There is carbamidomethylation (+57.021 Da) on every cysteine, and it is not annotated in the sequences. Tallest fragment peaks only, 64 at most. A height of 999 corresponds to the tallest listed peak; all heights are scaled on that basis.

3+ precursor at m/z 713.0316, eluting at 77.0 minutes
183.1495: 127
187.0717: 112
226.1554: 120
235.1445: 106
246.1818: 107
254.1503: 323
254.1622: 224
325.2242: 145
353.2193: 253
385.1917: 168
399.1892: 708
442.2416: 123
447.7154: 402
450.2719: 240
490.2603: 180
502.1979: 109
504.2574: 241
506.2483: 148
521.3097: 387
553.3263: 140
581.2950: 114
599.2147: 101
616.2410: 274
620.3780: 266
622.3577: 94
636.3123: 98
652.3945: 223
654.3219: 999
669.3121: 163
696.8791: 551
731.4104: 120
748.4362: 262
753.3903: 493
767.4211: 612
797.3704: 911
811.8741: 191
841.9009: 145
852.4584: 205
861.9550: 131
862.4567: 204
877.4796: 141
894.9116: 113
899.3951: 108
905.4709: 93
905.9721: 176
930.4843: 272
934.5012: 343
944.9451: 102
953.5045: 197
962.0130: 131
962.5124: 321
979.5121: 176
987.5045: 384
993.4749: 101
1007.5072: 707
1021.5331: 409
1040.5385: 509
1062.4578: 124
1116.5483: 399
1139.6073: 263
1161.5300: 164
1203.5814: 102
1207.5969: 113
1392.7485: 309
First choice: RPWLVDYGESGEQVAGFVK
Reliability: near certain
Modifications: none | Molecular formula: C98H145N25O29 | Theoretical neutral mass: 2136.0640 Da | Precursor mass error: +4.2 ppm | Share of listed intensity explained: 29% | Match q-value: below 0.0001 | Observed mass: 2136.073 Da
Ions assigned: 246.1818: y2 | 450.2719: y4 | 521.3097: y5 | 620.3780: y6 | 748.4362: y7 | 877.4796: y8 | 934.5012: y9 | 1021.5331: y10 | 1207.5969: y12 | 254.1622: b2 | 553.3263: b4 | 652.3945: b5 | 767.4211: b6 | 930.4843: b7 | 987.5045: b8 | 1116.5483: b9 | 1203.5814: b10 | 731.4104: y7-17
Apparently also in the isolation window: RPHDYQPLPGMSENPSVYVPGVVSTVVPDSAHK (5+), giving 442.2416: y4 | 506.2483: b4 | 654.3219: y6 | 669.3121: b5 | 753.3903: y7 | 797.3704: b6 | 852.4584: y8 | 953.5045: y9 | 1007.5072: b8 | 1040.5385: y10 | 1139.6073: y11 | 1392.7485: y14

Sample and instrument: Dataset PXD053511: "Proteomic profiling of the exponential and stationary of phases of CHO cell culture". The sample was obtained from Cricetulus griseus. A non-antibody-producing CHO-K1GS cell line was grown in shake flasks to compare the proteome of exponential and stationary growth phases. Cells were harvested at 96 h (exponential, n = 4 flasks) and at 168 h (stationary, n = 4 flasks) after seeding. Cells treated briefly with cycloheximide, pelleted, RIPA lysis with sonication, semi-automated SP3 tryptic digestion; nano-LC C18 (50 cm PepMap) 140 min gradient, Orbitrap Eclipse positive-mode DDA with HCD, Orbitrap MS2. Sample conditions: strain: CHO-K1GS (non-antibody producing); material: cell pellet; medium: CD FortiCHO with 4 mM L-glutamine; treatment: cycloheximide before harvest; dose: 100 µg/ml for 5 min; time: 96 h (exponential phase). enzyme=trypsin. Instrument: Orbitrap Eclipse, HCD.